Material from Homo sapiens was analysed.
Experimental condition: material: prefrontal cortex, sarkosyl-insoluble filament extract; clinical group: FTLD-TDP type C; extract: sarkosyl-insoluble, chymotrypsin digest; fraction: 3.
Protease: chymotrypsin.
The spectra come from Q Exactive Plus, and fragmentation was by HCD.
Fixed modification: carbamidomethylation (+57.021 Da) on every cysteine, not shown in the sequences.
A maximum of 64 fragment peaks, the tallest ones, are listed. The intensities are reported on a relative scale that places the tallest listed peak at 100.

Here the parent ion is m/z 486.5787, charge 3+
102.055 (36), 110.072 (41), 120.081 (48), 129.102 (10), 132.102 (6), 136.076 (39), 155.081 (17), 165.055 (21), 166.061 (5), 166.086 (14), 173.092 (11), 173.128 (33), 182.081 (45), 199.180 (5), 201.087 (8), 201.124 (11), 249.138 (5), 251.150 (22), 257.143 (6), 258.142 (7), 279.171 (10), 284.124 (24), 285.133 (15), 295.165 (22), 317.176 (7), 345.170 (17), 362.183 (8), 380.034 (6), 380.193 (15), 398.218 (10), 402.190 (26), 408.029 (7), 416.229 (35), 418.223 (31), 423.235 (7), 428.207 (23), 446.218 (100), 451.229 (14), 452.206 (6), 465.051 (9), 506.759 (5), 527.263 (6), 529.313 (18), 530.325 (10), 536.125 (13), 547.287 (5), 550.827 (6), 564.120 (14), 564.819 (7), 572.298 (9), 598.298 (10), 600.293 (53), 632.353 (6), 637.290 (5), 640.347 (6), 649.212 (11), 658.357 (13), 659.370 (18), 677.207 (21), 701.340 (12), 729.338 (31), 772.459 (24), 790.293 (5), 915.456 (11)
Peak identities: 102.055 (imm. E), 110.072 (imm. H), 120.081 (imm. F), 132.102 (y1), 279.171 (y2), 284.124 (int(PGE)), 317.176 (a3), 345.170 (b3), 362.183 (int(EIH-H2O)), 380.193 (int(EIH)), 398.218 (y3-H2O), 416.229 (y3), 418.223 (a4), 428.207 (b4-H2O), 446.218 (b4), 451.229 (int(AEIH)), 506.759 (y9 2+), 527.263 (int(EIHF)), 529.313 (y4), 572.298 (a6), 600.293 (b6), 640.347 (y5-H2O), 658.357 (y5), 701.340 (a7), 729.338 (b7), 915.456 (y8)
Ranked matches:
#1 RGMTPGEAEIHFL: 0.99
Error: +0.7 ppm
Cleavages seen: 10 of 12
Protein: Band 4.1-like protein 1 (EPB41L1, Q9H4G0)
Position in protein: 262-274
Neutral mass: 1456.714 Da